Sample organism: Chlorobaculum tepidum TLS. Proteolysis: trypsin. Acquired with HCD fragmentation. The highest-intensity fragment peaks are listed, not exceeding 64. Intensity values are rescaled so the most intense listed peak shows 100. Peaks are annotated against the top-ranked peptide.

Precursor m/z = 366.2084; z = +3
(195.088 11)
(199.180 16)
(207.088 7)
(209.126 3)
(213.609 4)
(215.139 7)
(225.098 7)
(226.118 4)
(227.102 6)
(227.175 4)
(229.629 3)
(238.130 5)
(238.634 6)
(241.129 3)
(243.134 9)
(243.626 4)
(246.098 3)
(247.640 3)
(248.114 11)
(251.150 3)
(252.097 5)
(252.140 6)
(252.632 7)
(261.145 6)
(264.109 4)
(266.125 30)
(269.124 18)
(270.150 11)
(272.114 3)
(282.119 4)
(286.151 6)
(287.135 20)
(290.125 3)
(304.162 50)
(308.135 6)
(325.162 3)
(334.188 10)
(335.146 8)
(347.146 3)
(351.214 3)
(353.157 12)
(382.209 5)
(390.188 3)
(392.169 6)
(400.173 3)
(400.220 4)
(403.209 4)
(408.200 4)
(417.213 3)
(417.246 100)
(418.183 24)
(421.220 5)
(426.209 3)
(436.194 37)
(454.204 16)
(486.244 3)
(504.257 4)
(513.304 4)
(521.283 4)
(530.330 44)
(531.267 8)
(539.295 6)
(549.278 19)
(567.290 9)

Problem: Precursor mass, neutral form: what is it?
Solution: It is 1095.603 Da, since (m/z − 1.00728) × 3 gives that value.

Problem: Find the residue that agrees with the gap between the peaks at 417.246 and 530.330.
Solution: The gap comes to 113.084. The residue that fits is leucine or isoleucine (L/I), residue mass 113.084.

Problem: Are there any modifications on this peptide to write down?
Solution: No.

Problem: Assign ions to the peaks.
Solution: 304.16 [y2 +ER] | 417.25 [y3 +I] | 209.13 [y3++] | 530.33 [y4 +L] | 266.13 [b3 +AGH] | 353.16 [b4 +S] | 454.20 [b5 +T] | 567.29 [b6 +I] | 286.15 [y2-H2O] | 287.14 [y2-NH3] | 400.22 [y3-NH3] | 513.30 [y4-NH3] | 248.11 [b3-H2O] | 335.15 [b4-H2O] | 436.19 [b5-H2O] | 549.28 [b6-H2O] | 238.13 [a3] | 325.16 [a4] | 426.21 [a5] | 539.30 [a6] | 195.09 [GH internal] | 199.18 [IL-CO internal] | 207.09 [HS-H2O internal] | 215.14 [TI internal] | 225.10 [HS internal] | 227.18 [IL internal] | 243.13 [IE internal] | 264.11 [GHS-H2O internal] | 282.12 [GHS internal]

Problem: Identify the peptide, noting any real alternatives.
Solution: AGHSTILIER (prob. 99%)